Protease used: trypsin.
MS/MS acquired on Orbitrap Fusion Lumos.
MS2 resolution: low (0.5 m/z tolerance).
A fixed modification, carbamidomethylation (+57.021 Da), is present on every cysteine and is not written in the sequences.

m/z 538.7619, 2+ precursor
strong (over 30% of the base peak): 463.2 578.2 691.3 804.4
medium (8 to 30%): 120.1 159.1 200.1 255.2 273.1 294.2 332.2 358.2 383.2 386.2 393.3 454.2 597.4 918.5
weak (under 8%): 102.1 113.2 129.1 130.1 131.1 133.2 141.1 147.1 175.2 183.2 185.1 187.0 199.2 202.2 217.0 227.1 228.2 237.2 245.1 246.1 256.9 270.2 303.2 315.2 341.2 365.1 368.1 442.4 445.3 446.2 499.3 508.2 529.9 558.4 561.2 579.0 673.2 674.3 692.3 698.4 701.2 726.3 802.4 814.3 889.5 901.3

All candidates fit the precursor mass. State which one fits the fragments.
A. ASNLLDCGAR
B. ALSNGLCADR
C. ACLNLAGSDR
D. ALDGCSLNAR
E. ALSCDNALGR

A fits best.

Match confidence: 0.99
Matched peaks: 131.1 = a2, 141.1 = b2-H2O, 159.1 = b2, 175.2 = y1, 228.2 = y2-H2O, 245.1 = a3, 246.1 = y2, 255.2 = b3-H2O, 273.1 = b3, 303.2 = y3, 358.2 = a4, 368.1 = b4-H2O, 386.2 = b4, 445.3 = y4-H2O, 463.2 = y4, 499.3 = b5, 561.2 = y5-NH3, 578.2 = y5, 579.0 = y5 isotope, 597.4 = b6-NH3, 674.3 = y6-NH3, 691.3 = y6, 692.3 = y6 isotope, 804.4 = y7, 814.3 = b8-NH3, 918.5 = y8